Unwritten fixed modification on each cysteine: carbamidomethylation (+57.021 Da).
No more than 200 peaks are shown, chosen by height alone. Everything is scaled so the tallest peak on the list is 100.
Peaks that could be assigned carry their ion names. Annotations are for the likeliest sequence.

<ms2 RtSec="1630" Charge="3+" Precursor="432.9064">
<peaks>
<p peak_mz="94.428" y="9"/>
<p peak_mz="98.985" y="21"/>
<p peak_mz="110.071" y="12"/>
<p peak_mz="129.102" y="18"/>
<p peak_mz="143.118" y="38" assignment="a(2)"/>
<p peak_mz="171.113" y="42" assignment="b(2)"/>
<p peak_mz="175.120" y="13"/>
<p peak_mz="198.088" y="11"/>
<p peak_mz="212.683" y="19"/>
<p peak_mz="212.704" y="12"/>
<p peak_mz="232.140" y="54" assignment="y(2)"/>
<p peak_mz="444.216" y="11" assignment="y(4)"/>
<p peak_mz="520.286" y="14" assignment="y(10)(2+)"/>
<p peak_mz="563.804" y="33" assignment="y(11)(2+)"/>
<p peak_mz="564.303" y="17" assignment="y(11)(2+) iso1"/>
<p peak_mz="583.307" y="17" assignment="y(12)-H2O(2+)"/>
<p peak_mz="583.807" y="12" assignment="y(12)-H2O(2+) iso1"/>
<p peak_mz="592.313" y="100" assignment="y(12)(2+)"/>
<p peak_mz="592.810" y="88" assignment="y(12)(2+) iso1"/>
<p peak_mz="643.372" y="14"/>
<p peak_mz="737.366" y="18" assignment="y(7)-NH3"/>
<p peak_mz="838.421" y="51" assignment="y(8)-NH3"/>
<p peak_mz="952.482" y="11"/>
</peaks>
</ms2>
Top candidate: IGSAITGPRPDRG
Probability correct: 90%
PTMs: none
Theoretical neutral mass: 1295.6946 Da
Cleavages seen: 5 of 12
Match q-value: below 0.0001
Measured neutral mass: 1295.697 Da

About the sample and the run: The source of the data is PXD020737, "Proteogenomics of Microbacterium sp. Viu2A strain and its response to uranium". The sample was obtained from Microbacterium sp. Proteins were digested with trypsin. The instrument in this experiment was Q Exactive HF.